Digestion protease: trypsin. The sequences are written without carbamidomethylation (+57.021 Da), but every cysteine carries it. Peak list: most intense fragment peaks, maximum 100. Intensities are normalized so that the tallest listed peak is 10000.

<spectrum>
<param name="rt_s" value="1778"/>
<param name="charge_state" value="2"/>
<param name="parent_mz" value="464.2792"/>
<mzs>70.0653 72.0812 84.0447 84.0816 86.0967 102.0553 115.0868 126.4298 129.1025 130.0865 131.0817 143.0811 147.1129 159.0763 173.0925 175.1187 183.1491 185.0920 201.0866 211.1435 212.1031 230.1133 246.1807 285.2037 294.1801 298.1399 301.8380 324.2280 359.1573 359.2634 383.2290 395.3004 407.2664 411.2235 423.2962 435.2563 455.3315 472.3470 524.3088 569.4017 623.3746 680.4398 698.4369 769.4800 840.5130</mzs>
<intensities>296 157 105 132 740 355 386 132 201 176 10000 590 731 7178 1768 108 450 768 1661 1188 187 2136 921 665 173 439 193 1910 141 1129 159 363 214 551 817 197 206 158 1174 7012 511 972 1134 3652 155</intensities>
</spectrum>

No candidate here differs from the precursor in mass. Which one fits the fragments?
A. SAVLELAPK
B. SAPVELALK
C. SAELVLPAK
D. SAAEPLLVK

Answer: D
Matched b and y ions stand at 4 for A, 4 for B, 4 for C and 12 for D.

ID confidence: confident
Ions assigned: 70.0653: immonium P, 72.0812: immonium V, 84.0447: immonium E-H2O, 84.0816: immonium K-NH3, 86.0967: immonium L/I, 102.0553: immonium E, 115.0868: internal AA-CO, 129.1025: y1-H2O, 130.0865: y1-NH3, 131.0817: a2, 143.0811: internal AA, 147.1129: y1, 159.0763: b2, 173.0925: internal AE-CO, 183.1491: internal PL-CO, 201.0866: internal AE, 211.1435: internal PL, 212.1031: b3-H2O, 230.1133: b3, 246.1807: y2, 285.2037: y5^2+, 298.1399: internal AEP, 324.2280: internal PLL, 359.1573: b4, 359.2634: y3, 411.2235: internal AEPL, 423.2962: internal PLLV, 472.3470: y4, 569.4017: y5, 680.4398: y6-H2O, 698.4369: y6, 769.4800: y7, 840.5130: y8